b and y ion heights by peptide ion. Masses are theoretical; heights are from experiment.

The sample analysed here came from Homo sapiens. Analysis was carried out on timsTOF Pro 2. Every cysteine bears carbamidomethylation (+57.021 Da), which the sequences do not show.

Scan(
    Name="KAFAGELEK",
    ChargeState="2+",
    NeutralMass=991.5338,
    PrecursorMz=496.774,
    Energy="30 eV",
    ions={389.239: (34.6, "y3"), 418.245: (36.1, "b4"), 475.266: (78.7, "b5"), 518.282: (53.1, "y4"), 604.309: (100.0, "b6"), 717.393: (21.3, "b7"), 846.436: (19.8, "b8"), 864.446: (29.9, "y8")}
)

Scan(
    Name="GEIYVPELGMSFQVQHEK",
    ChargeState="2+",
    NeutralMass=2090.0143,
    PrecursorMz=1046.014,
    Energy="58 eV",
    ions={300.155: (85.1, "b3"), 413.214: (58.2, "y3"), 463.219: (70.9, "b4"), 541.273: (90.8, "y4"), 562.287: (57.5, "b5"), 768.400: (100.0, "y6"), 788.383: (82.3, "b7"), 1002.500: (39.0, "y8"), 1133.541: (39.0, "y9"), 1190.562: (83.7, "y10"), 1303.646: (60.3, "y11"), 1529.742: (40.4, "y13")}
)

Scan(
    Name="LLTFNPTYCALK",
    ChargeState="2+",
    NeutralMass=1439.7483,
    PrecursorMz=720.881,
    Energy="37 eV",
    ions={227.175: (14.7, "b2"), 328.223: (32.6, "b3"), 475.292: (22.0, "b4"), 491.265: (28.5, "y4"), 589.334: (24.4, "b5"), 654.328: (22.2, "y5"), 755.376: (29.3, "y6"), 852.428: (100.0, "y7"), 966.471: (46.4, "y8"), 1113.540: (11.6, "y9"), 1214.587: (31.2, "y10"), 1327.672: (14.5, "y11")}
)

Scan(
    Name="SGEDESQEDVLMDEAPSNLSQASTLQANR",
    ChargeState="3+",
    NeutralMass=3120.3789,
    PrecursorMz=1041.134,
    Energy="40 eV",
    ions={289.162: (100.0, "y2"), 360.199: (88.6, "y3"), 389.130: (78.0, "b4"), 488.258: (98.4, "y4"), 518.173: (65.9, "b5"), 538.278: (68.3, "y10^2"), 601.342: (42.3, "y5"), 702.389: (75.6, "y6"), 743.884: (67.5, "y14^2"), 779.403: (59.3, "y15^2"), 789.421: (69.9, "y7"), 860.458: (61.0, "y8"), 862.306: (41.5, "b8"), 901.437: (99.2, "y17^2"), 966.958: (63.4, "y18^2"), 977.333: (61.0, "b9"), 988.517: (65.9, "y9"), 1075.549: (45.5, "y10"), 1076.401: (56.1, "b10"), 1188.633: (82.1, "y11"), 1189.485: (73.2, "b11"), 1195.069: (69.9, "y22^2"), 1320.526: (58.5, "b12"), 1486.761: (16.3, "y14"), 1564.596: (50.4, "b14")}
)

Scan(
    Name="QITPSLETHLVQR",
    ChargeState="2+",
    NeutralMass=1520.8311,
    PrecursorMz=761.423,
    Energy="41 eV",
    ions={242.150: (100.0, "b2"), 303.178: (98.2, "y2"), 402.246: (81.7, "y3"), 640.366: (79.2, "b6"), 753.437: (52.2, "y6"), 882.479: (48.7, "y7"), 995.563: (33.9, "y8"), 1179.648: (75.6, "y10"), 1280.696: (30.4, "y11")}
)

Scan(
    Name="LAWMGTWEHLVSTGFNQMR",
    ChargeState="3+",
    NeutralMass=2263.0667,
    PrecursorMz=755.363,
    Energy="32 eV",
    ions={371.208: (73.0, "b3"), 502.248: (58.4, "b4"), 548.261: (61.8, "y4"), 645.325: (51.1, "y11^2"), 662.829: (65.2, "b11^2"), 695.329: (41.0, "y5"), 706.345: (92.1, "b12^2"), 709.846: (98.9, "y12^2"), 752.351: (82.6, "y6"), 802.886: (61.2, "y13^2"), 853.398: (61.8, "y7"), 881.920: (55.6, "y15^2"), 940.431: (37.1, "y8"), 947.440: (98.9, "y16^2"), 1039.499: (40.5, "y9"), 1040.480: (100.0, "y17^2"), 1075.999: (58.4, "y18^2"), 1152.583: (25.9, "y10")}
)

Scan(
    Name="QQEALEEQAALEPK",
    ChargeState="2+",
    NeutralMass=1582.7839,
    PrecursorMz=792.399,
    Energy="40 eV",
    ions={244.166: (81.2, "y2"), 257.124: (50.0, "b2"), 373.208: (100.0, "y3"), 386.167: (41.8, "b3"), 457.204: (47.1, "b4"), 557.329: (70.6, "y5"), 570.288: (39.4, "b5"), 628.366: (54.1, "y6"), 756.425: (63.5, "y7"), 885.468: (52.9, "y8"), 1014.510: (25.9, "y9"), 1127.594: (76.5, "y10"), 1198.631: (37.1, "y11"), 1211.590: (55.9, "b11"), 1327.674: (37.6, "y12")}
)

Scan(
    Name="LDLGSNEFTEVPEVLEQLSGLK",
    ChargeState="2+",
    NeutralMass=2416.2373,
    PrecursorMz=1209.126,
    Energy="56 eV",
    ions={404.250: (100.0, "y4"), 486.256: (56.0, "b5"), 600.299: (27.1, "b6"), 645.393: (40.5, "y6"), 729.341: (53.3, "b7"), 774.436: (69.8, "y7"), 876.410: (15.1, "b8"), 887.520: (21.8, "y8"), 977.457: (48.0, "b9"), 986.588: (39.1, "y9"), 1106.500: (4.9, "b10"), 1205.568: (38.7, "b11"), 1212.683: (24.9, "y11"), 1311.752: (40.5, "y12"), 1431.664: (24.9, "b13"), 1688.911: (10.7, "y15")}
)

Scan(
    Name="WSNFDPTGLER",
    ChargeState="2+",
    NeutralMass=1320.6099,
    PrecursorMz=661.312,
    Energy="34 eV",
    ions={274.119: (4.2, "b2"), 304.162: (3.1, "y2"), 388.162: (5.1, "b3"), 417.246: (3.6, "y3"), 474.267: (7.4, "y4"), 535.230: (4.3, "b4"), 575.315: (7.3, "y5"), 650.257: (4.4, "b5"), 672.367: (100.0, "y6"), 787.394: (26.9, "y7"), 848.357: (3.5, "b7"), 934.463: (12.4, "y8"), 1018.463: (2.2, "b9"), 1048.506: (13.1, "y9"), 1135.538: (7.9, "y10"), 1147.505: (3.2, "b10")}
)

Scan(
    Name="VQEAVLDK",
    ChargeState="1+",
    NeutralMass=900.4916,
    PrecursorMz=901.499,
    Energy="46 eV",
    ions={228.134: (32.8, "b2"), 357.177: (100.0, "b3"), 428.214: (64.6, "b4"), 474.292: (55.6, "y4"), 527.282: (47.5, "b5"), 545.329: (57.6, "y5"), 640.366: (45.5, "b6"), 755.393: (58.1, "b7")}
)

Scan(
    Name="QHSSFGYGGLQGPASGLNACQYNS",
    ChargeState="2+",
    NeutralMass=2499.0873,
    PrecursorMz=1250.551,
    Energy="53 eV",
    ions={383.156: (78.2, "y3"), 511.215: (100.0, "y4"), 644.279: (59.4, "b6"), 671.245: (88.7, "y5"), 742.282: (66.2, "y6"), 807.342: (40.6, "b7"), 856.325: (42.8, "y7"), 1034.469: (48.1, "b10"), 1113.463: (52.6, "y10"), 1162.528: (64.6, "b11"), 1219.549: (62.4, "b12"), 1281.553: (15.8, "y12"), 1338.574: (57.9, "y13"), 1466.633: (64.6, "y14")}
)

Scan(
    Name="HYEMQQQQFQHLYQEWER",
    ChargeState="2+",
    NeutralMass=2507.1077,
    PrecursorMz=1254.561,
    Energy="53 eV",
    ions={430.172: (89.3, "b3"), 490.241: (55.4, "y3"), 910.405: (85.7, "y6"), 945.388: (22.3, "b7"), 1073.447: (100.0, "b8")}
)

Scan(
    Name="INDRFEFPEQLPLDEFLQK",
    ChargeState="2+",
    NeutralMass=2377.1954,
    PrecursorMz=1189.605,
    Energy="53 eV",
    ions={388.255: (100.0, "y3"), 535.324: (58.9, "y4"), 664.366: (50.0, "y5"), 779.393: (78.6, "y6"), 922.442: (63.4, "b7"), 989.530: (83.9, "y8"), 1230.673: (40.2, "y10"), 1276.596: (65.2, "b10"), 1389.680: (97.3, "b11")}
)